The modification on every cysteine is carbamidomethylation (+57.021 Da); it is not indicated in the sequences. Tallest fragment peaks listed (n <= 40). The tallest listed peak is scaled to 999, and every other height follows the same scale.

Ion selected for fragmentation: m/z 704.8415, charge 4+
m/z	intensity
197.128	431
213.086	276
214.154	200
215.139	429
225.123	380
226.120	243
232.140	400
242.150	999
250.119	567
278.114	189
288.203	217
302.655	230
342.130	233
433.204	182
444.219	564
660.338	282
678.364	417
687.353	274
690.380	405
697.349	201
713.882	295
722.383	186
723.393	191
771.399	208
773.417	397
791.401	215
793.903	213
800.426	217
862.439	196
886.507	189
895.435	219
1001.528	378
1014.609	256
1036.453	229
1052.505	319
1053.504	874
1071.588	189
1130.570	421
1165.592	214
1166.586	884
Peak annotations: 690.38: y6, 1014.61: y9 +PVK, 678.36: y12(2+) +PDE, 713.88: y13(2+) +A, 771.40: y14(2+) +D, 697.35: b7, 226.12: b5-H2O(2+)
Proposed peptides:
1. GADKPLDYDNWDAPDEPVKPAVFEK, 0.90
Elemental formula: C128H186N30O42
Theoretical neutral mass: 2815.3341 Da
Bonds covered: 6 of 24
Source protein: Nuclear pore complex protein nup50 (EmuJ_000900500, A0A068YA04)
Protein positions: 5-29
Neutral mass: 2815.337 Da
Residues the ladder does not order: G1-D7, Y8-W11, P14-E16, P17-K19, P20-K25

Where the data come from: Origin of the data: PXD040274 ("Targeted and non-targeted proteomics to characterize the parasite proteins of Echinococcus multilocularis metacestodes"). The origin of the sample is Echinococcus multilocularis. The sample: material: metacestode vesicle tissue; method: nanoLC C18, Q Exactive, data-dependent label-free. Digestion enzyme: trypsin. Fragmentation was carried out by HCD.